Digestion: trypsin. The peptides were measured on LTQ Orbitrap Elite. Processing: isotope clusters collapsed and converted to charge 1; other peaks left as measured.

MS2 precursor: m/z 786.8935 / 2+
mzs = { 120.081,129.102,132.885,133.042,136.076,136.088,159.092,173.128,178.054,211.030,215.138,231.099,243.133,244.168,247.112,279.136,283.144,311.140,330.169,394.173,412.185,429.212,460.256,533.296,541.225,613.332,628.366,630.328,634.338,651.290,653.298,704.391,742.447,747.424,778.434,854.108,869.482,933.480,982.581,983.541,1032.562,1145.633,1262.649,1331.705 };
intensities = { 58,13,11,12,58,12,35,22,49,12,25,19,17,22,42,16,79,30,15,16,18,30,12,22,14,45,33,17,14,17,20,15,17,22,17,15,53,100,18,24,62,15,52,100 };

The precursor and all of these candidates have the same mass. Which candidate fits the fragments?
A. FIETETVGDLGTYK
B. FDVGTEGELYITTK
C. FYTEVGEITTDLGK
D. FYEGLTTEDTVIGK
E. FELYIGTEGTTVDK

The answer is FYTEVGEITTDLGK, option C. The counts of b and y ions that match are 0 for A, 0 for B, 9 for C, 2 for D and 0 for E.

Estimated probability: 0.99
Assigned peaks: 933.480 = y9; 283.144 = a2; 1032.562 = y10; 120.081 = immonium F; 136.076 = immonium Y; 1262.649 = y12; 311.140 = b2; 215.138 = internal IT; 747.424 = y7; 533.296 = y5; 231.099 = internal TE; 412.185 = b3; 243.133 = internal EI; 394.173 = b3-18; 634.338 = y6; 541.225 = b4; 129.102 = y1-18